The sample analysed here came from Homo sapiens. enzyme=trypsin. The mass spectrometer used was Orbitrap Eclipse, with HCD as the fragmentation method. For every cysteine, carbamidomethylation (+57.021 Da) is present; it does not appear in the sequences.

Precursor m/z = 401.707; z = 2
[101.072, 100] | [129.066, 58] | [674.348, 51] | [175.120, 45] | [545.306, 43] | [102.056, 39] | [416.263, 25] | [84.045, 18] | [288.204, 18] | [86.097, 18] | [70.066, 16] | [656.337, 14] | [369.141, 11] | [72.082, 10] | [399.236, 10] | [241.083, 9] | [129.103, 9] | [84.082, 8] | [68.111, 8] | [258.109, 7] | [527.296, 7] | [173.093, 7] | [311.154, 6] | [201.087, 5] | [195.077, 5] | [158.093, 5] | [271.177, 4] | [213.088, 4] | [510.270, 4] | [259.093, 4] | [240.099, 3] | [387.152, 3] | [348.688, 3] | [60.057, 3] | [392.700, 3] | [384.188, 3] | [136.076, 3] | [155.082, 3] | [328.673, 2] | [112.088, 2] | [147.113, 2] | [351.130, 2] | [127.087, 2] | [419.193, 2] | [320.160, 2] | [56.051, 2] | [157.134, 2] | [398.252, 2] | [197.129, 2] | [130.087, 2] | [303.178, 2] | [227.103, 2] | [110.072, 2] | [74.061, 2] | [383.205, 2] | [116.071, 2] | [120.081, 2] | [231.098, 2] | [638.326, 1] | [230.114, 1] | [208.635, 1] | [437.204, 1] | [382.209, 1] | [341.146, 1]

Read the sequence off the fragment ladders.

Neutral mass 801.399 Da (precursor m/z 401.707, 2+).

y-ion series, C-terminus onward, starting at 19.018 (water plus a proton):
y1 175.120: +156.102 = R
y2 288.204: +113.084 = L/I
y3 416.263: +128.059 = Q
y4 545.306: +129.043 = E
y5 674.348: +129.042 = E
Subtract the last y ion from the whole peptide (MH+): 128.06 = possibly Q, or A + G

b fragments, read from the N-terminus, starting with one proton (1.007):
b 129.066: +128.059 = possibly Q, or A + G
b 258.109: +129.043 = E
b 387.152: +129.043 = E
Difference between MH+ less water and the last b ion: 397.24 = an unassigned stretch

Sequence with mass gaps: [gap 128.059]EEQLR. Each L may be isoleucine.

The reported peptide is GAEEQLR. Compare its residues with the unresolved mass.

The gap of 128.059 is GA, calculated 128.059.
Peptide mass: 801.398 Da (calculated).

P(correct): 99%
Assigned peaks:
mz,ion
84.045,E-H2O immonium
86.097,L/I immonium
101.072,a2
102.056,E immonium
112.088,R-NH3 immonium
129.066,b2
158.093,y1-NH3
173.093,internal AE-CO
175.120,y1
201.087,internal AE
230.114,a3
231.098,internal EE-CO
240.099,b3-H2O
241.083,internal EE-H2O
258.109,b3
259.093,internal EE
271.177,y2-NH3
288.204,y2
328.673,y5-H2O^2
369.141,b4-H2O
387.152,b4
392.700,precursor-H2O^2
398.252,y3-H2O
399.236,y3-NH3
416.263,y3
527.296,y4-H2O
545.306,y4
656.337,y5-H2O
674.348,y5